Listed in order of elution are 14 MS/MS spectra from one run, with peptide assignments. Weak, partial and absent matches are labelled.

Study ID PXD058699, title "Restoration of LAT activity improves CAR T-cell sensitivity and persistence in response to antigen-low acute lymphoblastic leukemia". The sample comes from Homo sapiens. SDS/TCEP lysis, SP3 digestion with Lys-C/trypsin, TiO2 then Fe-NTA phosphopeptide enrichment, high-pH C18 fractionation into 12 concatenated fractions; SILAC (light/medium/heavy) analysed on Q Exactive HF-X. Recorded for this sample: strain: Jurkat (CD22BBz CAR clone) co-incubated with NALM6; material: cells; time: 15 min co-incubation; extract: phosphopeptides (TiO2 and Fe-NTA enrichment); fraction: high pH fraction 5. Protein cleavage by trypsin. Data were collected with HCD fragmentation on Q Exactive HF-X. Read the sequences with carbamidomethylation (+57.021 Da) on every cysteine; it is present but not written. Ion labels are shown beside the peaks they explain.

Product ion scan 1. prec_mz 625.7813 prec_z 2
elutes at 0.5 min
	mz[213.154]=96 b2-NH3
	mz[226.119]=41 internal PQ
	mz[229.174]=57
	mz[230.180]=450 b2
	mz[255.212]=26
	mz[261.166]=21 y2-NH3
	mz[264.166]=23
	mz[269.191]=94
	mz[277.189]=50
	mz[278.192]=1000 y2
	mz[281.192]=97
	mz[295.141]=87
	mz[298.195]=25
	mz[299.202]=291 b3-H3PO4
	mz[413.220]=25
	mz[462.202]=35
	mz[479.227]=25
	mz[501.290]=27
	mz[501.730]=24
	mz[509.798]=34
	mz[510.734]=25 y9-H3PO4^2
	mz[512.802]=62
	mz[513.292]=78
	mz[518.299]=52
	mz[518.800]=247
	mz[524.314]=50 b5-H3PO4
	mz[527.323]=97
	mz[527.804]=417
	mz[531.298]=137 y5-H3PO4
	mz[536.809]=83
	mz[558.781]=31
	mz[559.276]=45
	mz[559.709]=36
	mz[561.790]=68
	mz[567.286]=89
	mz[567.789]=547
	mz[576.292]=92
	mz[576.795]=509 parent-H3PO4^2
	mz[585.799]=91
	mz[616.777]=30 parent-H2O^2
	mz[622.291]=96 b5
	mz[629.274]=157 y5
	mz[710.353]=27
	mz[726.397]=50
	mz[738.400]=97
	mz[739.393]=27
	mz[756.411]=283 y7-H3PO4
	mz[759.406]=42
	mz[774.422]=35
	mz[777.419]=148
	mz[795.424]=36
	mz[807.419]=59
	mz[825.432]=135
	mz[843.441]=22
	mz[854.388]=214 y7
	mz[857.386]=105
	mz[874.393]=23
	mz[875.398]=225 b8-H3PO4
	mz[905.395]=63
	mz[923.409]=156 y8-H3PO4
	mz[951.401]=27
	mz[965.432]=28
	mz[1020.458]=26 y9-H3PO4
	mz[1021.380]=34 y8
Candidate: K(+4)PS(ph)PQPSS(ph)PR(+6), probable, 95%
PTMs: a SILAC label on K1, phosphorylation on S3, phosphorylation on S8 and a heavy SILAC label on R10 | Calculated monoisotopic mass: 1249.5503 Da | Precursor error: -1.8 ppm | Backbone bonds with an ion: 4 of 9 | Measured neutral mass: 1249.548 Da

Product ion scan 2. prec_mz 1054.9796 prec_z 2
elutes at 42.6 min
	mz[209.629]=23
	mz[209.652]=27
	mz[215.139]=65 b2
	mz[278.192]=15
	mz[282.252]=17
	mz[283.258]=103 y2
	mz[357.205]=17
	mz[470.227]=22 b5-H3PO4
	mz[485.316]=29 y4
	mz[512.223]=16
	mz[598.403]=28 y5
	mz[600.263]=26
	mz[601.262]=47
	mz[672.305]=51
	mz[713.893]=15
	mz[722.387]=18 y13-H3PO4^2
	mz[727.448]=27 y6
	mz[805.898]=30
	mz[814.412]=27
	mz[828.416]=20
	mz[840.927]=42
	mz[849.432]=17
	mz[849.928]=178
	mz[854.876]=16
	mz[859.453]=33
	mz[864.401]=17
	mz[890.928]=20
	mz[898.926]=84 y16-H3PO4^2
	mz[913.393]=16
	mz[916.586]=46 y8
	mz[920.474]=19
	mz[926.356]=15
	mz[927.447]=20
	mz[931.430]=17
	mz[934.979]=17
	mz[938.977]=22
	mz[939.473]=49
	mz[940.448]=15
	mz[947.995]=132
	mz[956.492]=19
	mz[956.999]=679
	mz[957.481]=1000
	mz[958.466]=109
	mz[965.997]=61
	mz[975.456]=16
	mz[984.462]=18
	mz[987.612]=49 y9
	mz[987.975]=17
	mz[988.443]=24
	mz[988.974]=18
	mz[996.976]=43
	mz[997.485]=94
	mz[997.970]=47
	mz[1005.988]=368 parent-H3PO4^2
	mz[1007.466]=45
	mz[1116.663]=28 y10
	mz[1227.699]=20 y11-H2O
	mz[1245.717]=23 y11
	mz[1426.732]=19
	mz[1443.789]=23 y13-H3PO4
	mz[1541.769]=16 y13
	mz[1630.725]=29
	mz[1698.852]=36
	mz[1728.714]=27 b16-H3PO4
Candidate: TIAS(ph)DS(ph)EEEAGK(+4)ELSDK(+4)K(+4), secure, 98%
PTMs: phosphorylation on S4, phosphorylation on S6, a SILAC label on K12, a SILAC label on K17 and a SILAC label on K18 | Calculated monoisotopic mass: 2107.9353 Da | Precursor error: +4.4 ppm | Backbone bonds with an ion: 10 of 17 | Measured neutral mass: 2107.945 Da

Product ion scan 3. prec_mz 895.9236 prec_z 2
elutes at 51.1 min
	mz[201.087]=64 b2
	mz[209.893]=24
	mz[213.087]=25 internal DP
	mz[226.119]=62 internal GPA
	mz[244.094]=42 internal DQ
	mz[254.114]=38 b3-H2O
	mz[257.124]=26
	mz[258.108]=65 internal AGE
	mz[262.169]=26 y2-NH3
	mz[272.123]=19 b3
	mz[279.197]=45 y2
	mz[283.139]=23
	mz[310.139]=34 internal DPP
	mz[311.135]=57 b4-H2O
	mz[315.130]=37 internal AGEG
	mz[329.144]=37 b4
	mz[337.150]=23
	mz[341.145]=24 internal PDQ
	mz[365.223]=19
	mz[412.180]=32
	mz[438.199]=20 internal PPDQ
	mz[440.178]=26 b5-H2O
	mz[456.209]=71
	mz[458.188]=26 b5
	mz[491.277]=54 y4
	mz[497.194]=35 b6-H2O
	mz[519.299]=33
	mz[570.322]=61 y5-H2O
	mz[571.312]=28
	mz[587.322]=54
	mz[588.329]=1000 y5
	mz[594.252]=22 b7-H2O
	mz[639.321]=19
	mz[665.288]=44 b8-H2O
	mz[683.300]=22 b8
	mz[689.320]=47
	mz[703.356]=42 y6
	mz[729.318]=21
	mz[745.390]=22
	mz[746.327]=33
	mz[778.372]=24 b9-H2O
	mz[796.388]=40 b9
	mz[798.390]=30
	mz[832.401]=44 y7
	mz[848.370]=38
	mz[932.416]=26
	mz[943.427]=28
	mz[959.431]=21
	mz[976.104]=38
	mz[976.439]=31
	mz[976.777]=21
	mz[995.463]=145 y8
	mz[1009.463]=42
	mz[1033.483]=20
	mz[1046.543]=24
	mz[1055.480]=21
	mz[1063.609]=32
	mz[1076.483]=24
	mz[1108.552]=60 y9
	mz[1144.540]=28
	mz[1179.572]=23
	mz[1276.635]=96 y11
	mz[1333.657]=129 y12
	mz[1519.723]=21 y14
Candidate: EAAGEGPALYEDPPDQK(+4), secure, 99%
PTMs: a SILAC label on K17 | Calculated monoisotopic mass: 1789.8308 Da | Precursor error: +1.0 ppm | Backbone bonds with an ion: 12 of 16 | Measured neutral mass: 1789.833 Da

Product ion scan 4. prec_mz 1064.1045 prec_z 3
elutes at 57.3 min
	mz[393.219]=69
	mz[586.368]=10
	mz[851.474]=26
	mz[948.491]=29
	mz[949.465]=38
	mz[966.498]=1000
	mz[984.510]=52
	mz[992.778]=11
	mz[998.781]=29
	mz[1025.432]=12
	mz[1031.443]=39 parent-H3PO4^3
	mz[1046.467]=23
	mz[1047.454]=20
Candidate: S(ph)PQNDDHSDTDS(ph)EENR(+6)DNQQFLTTVK(+4), outside chance, 10%; S(ph)PQNDDHS(ph)DTDSEENR(+6)DNQQFLTTVK(+4), outside chance, 10%; S(ph)PQNDDHSDTDSEENR(+6)DNQQFLT(ph)TVK(+4), outside chance, 10%; S(ph)PQNDDHSDTDSEENR(+6)DNQQFLTT(ph)VK(+4), outside chance, 10%; other, uncertain, 60%
The site of the modification is ambiguous.
Measured neutral mass: 3189.292 Da

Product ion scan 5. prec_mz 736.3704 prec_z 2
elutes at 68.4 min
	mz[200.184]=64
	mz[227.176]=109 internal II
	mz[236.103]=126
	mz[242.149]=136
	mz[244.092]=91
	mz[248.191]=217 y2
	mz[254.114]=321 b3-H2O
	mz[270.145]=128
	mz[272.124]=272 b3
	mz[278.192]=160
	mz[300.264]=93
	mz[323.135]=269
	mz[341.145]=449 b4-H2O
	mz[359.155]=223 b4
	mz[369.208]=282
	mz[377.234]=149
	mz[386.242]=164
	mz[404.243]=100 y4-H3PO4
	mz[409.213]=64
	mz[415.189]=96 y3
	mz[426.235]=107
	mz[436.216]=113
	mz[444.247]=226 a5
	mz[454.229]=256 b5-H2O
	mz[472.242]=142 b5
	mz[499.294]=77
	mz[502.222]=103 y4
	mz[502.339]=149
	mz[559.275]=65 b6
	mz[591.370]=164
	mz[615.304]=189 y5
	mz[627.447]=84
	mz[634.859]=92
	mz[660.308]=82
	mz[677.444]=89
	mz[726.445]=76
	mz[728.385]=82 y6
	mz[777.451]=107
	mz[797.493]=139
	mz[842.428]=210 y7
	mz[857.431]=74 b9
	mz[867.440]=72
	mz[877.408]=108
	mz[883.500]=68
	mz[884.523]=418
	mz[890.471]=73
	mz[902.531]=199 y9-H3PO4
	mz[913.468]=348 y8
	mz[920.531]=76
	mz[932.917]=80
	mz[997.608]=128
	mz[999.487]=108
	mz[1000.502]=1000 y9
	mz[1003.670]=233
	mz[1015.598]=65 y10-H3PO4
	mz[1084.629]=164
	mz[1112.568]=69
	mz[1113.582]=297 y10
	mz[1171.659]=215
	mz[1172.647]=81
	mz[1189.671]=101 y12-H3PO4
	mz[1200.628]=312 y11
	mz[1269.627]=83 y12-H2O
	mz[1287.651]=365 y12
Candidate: SPSSLSANIISS(ph)PK(+4), secure, 98%
PTMs: phosphorylation on S12 and a SILAC label on K14 | Calculated monoisotopic mass: 1470.7269 Da | Precursor error: -0.4 ppm | Backbone bonds with an ion: 11 of 13 | Measured neutral mass: 1470.726 Da

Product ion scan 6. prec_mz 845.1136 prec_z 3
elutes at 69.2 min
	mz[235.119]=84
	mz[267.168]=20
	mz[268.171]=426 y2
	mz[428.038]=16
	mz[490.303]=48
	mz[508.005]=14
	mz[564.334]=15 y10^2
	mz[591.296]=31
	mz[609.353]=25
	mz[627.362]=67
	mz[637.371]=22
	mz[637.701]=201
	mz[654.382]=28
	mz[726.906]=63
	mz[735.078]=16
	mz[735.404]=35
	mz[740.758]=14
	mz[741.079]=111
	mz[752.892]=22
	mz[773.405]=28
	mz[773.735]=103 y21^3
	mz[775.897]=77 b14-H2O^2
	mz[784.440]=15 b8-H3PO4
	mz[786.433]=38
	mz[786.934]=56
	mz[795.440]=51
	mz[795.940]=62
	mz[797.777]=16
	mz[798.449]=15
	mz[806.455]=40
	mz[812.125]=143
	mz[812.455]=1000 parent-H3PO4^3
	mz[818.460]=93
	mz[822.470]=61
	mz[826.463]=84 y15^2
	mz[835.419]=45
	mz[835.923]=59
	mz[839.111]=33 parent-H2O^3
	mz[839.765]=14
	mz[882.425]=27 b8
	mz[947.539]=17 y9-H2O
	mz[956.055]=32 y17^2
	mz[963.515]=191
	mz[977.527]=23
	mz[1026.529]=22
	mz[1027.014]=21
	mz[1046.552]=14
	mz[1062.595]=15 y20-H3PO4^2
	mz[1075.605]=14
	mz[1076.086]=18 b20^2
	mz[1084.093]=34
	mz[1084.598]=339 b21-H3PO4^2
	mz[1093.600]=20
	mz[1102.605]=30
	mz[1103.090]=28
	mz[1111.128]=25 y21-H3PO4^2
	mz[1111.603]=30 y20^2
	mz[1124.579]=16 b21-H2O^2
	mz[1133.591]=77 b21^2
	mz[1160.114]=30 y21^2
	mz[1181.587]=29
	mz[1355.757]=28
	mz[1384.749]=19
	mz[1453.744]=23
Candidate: TLPSGS(ph)PR(+6)PGQLER(+6)PTSLALDSR(+6), favoured, 65%; TLPS(ph)GSPR(+6)PGQLER(+6)PTSLALDSR(+6), outside chance, 20%; other, outside chance, 15%
The site of the modification is ambiguous.
Measured neutral mass: 2532.319 Da

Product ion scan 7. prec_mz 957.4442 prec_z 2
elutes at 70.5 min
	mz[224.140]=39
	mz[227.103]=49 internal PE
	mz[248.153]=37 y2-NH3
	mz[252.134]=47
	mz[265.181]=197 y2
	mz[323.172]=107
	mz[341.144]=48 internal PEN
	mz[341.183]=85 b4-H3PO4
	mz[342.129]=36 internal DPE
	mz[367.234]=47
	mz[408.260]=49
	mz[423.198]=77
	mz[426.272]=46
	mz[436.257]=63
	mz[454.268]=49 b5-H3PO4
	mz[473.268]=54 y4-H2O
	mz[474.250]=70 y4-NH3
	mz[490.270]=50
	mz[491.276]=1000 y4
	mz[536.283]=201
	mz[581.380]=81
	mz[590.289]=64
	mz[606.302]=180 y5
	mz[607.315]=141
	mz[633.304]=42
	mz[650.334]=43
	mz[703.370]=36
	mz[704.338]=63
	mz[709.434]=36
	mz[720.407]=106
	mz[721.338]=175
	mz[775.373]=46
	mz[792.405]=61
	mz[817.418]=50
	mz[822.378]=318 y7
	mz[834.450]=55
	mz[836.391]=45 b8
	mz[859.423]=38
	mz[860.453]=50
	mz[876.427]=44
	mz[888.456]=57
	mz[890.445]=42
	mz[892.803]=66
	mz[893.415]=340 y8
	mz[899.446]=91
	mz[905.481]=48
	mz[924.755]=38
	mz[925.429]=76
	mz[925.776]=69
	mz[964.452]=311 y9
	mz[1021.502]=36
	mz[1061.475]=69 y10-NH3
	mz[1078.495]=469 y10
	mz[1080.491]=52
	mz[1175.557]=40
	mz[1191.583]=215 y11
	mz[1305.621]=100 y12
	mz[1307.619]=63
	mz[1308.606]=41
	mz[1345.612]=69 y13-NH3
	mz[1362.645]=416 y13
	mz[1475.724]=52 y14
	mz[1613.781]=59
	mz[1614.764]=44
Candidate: LAS(ph)SLGNLNAATDDPENK(+4), uncertain, 60%; LASS(ph)LGNLNAATDDPENK(+4), uncertain, 40%
The site of the modification is ambiguous.
Measured neutral mass: 1912.874 Da

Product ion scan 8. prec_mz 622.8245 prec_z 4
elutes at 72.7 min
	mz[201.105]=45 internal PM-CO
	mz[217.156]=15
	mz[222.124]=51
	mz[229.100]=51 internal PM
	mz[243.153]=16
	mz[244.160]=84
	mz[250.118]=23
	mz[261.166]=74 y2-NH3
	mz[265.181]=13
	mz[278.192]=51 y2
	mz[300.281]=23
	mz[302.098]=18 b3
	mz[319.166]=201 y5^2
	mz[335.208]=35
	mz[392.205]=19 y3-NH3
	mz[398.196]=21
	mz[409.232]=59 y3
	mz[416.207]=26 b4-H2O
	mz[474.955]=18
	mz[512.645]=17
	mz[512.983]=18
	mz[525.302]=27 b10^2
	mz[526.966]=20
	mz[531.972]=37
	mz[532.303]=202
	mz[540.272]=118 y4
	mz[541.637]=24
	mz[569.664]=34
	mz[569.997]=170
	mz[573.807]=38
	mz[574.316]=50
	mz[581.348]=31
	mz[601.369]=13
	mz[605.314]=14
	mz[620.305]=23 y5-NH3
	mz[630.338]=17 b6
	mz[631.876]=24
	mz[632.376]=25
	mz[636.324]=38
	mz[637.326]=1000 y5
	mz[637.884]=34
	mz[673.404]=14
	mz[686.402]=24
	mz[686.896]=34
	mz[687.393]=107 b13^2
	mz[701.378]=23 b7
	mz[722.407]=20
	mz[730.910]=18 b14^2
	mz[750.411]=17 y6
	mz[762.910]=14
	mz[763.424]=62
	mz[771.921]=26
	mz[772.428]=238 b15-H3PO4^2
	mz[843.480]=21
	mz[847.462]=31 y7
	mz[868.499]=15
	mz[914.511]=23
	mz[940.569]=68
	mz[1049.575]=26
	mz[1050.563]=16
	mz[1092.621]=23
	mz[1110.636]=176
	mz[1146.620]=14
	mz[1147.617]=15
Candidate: GDEK(+4)PVASVR(+6)PVQST(ph)PIPMMPR(+6), probable, 90%; GDEK(+4)PVASVR(+6)PVQS(ph)TPIPMMPR(+6), outside chance, 5%
The site of the modification is ambiguous.
PTMs: a SILAC label on K4, a heavy SILAC label on R10, phosphorylation on T15 and a heavy SILAC label on R22 | Calculated monoisotopic mass: 2487.2720 Da | Precursor error: -1.2 ppm | Backbone bonds with an ion: 12 of 21 | Measured neutral mass: 2487.269 Da

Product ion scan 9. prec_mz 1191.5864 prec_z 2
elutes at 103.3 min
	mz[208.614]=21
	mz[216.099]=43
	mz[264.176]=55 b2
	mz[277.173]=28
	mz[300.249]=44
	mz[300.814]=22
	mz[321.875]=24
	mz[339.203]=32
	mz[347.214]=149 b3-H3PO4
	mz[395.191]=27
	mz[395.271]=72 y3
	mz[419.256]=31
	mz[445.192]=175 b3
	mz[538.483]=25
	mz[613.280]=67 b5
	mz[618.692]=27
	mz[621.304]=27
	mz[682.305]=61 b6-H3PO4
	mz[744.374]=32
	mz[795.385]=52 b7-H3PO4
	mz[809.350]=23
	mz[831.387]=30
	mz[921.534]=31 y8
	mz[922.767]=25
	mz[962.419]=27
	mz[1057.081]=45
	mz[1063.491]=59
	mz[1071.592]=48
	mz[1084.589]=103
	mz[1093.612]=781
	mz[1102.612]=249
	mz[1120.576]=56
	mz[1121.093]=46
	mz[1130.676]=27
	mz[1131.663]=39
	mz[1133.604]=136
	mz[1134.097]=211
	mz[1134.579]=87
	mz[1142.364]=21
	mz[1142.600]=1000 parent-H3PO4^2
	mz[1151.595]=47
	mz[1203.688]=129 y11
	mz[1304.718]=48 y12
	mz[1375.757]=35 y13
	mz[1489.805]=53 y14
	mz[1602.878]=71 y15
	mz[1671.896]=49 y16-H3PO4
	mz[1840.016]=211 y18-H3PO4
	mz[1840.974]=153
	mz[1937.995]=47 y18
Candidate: TR(+6)T(ph)PAS(ph)INATPANINLADLTR(+6), probable, 95%
PTMs: a heavy SILAC label on R2, phosphorylation on T3, phosphorylation on S6 and a heavy SILAC label on R21 | Calculated monoisotopic mass: 2381.1544 Da | Precursor error: +1.6 ppm | Backbone bonds with an ion: 10 of 20 | Measured neutral mass: 2381.158 Da

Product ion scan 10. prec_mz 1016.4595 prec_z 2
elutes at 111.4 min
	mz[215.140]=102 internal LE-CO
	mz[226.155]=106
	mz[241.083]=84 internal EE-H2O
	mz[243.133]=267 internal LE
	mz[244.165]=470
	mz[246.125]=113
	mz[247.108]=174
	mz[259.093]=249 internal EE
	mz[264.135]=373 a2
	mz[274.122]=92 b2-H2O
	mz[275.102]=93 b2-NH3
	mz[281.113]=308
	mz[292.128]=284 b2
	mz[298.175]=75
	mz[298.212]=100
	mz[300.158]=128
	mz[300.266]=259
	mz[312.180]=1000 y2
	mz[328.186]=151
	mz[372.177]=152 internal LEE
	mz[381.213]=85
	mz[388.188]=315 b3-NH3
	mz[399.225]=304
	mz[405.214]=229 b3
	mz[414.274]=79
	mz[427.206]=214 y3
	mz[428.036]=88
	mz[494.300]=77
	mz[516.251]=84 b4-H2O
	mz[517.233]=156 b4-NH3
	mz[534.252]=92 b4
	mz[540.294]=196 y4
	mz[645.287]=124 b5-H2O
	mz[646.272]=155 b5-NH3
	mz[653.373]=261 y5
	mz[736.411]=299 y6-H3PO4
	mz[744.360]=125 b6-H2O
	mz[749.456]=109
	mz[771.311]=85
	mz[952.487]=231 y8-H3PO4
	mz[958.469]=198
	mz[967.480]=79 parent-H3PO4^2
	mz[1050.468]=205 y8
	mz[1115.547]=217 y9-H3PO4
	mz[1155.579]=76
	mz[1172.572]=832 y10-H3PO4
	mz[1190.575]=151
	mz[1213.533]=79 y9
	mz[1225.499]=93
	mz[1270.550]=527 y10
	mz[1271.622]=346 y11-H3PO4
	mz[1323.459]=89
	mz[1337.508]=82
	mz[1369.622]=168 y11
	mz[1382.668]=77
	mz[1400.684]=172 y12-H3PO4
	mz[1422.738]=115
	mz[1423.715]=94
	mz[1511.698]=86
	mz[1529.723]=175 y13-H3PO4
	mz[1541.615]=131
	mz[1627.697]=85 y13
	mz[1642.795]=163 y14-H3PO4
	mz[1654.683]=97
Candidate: QYLEEVGYTDT(ph)ILDMR(+6), probable, 95%
PTMs: phosphorylation on T11 and a heavy SILAC label on R16 | Calculated monoisotopic mass: 2030.9004 Da | Precursor error: +2.0 ppm | Backbone bonds with an ion: 11 of 15 | Measured neutral mass: 2030.904 Da

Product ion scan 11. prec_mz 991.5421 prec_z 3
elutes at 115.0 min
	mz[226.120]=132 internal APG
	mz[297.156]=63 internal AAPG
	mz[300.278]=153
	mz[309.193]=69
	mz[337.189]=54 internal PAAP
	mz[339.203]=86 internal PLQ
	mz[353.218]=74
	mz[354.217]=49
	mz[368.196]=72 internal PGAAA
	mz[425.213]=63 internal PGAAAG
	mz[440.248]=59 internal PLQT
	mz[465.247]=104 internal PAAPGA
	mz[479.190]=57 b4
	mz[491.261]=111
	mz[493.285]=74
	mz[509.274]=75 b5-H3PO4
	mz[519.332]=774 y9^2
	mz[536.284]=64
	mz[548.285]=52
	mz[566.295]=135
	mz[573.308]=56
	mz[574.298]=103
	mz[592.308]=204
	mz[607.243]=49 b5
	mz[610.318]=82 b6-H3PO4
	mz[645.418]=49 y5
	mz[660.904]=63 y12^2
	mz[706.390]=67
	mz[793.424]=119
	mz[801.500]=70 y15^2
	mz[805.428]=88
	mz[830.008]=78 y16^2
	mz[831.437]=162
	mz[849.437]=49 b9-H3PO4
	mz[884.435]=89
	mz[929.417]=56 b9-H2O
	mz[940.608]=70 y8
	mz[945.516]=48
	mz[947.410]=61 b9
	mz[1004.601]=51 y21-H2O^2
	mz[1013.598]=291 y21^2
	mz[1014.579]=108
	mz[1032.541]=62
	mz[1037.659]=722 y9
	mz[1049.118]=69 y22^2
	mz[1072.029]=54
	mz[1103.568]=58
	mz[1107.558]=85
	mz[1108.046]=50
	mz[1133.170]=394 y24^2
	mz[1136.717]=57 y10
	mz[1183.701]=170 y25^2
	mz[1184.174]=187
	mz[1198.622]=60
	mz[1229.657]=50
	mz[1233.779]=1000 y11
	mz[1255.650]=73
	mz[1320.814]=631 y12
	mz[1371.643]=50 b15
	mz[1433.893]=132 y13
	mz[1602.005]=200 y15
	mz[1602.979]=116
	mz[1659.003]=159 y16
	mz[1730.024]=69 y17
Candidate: TS(ph)PLQTPAAPGAAAGPALSPVPPVVHLTLR(+6), probable, 95%; T(ph)SPLQTPAAPGAAAGPALSPVPPVVHLTLR(+6), outside chance, 5%
The site of the modification is ambiguous.
PTMs: phosphorylation on S2 and a heavy SILAC label on R30 | Calculated monoisotopic mass: 2971.5992 Da | Precursor error: +1.8 ppm | Backbone bonds with an ion: 15 of 29 | Measured neutral mass: 2971.604 Da

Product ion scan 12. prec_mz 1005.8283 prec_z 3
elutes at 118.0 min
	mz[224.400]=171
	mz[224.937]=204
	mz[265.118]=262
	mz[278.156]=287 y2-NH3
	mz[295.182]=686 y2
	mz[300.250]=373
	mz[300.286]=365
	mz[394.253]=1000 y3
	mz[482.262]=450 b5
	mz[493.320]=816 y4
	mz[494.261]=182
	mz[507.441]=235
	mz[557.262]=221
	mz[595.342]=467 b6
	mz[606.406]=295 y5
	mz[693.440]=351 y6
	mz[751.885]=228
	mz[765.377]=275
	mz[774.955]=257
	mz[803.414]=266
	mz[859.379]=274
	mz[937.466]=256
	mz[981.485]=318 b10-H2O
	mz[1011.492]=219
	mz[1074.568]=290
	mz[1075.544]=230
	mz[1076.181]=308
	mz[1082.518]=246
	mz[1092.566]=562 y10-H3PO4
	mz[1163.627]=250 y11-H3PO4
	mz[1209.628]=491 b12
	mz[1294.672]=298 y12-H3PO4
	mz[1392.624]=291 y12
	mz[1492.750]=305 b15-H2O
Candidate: IDGPVISESTPIAETIMASS(ph)NESLVVNR(+6), uncertain, 60%; IDGPVISESTPIAETIMAS(ph)SNESLVVNR(+6), outside chance, 30%
The site of the modification is ambiguous.
Measured neutral mass: 3014.463 Da

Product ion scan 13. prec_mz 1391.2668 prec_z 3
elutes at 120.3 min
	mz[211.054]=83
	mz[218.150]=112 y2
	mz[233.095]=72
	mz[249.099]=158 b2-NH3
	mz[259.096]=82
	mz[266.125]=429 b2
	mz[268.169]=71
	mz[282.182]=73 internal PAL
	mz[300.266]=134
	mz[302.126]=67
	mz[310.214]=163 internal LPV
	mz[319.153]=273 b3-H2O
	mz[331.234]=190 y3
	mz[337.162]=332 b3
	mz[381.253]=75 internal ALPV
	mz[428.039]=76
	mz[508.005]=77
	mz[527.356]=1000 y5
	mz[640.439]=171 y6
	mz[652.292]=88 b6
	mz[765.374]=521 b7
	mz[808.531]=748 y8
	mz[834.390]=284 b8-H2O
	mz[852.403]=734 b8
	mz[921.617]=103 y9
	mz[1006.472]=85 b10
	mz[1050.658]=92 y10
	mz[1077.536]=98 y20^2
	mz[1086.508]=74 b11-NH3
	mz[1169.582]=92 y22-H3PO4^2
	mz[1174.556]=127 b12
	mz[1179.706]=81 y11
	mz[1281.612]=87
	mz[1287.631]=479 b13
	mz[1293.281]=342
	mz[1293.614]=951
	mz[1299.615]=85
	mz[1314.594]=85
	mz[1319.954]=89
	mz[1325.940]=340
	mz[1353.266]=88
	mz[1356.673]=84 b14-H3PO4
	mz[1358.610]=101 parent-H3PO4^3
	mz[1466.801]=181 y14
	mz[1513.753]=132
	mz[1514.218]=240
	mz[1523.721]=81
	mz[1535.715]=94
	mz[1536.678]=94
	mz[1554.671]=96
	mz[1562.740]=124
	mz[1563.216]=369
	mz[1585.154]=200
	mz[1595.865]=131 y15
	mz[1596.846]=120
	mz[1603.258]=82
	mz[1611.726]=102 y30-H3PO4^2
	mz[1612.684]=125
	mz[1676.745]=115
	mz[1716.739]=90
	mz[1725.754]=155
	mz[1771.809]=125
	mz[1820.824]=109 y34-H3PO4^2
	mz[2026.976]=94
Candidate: HQAPSMLSPGPALS(ph)S(ph)DS(ph)DKEGEDEGTEEELPALPVLAK, probable, 85%; other, outside chance, 15%
PTMs: phosphorylation on S14, phosphorylation on S15 and phosphorylation on S17 | Calculated monoisotopic mass: 4170.7671 Da | Precursor error: +2.8 ppm | Backbone bonds with an ion: 19 of 37 | Measured neutral mass: 4170.779 Da

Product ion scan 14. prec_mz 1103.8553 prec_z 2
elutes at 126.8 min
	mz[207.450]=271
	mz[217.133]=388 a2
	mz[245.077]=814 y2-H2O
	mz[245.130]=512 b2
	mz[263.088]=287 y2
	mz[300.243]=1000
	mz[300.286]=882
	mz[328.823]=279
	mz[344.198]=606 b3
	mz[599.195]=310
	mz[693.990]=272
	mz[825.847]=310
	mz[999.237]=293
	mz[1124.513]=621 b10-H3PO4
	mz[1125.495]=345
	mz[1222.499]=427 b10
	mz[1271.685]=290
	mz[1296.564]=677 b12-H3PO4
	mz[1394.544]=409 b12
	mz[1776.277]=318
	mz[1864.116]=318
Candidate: FPVPELS(ph)DQEGDSS(ph)S(ph)EED, outside chance, 30%; FPVPELS(ph)DQEGDS(ph)S(ph)SEED, outside chance, 25%; FPVPELS(ph)DQEGDS(ph)SS(ph)EED, outside chance, 20%; FPVPELSDQEGDS(ph)S(ph)S(ph)EED, outside chance, 10%; other, outside chance, 15%
The site of the modification is ambiguous.
Measured neutral mass: 2205.696 Da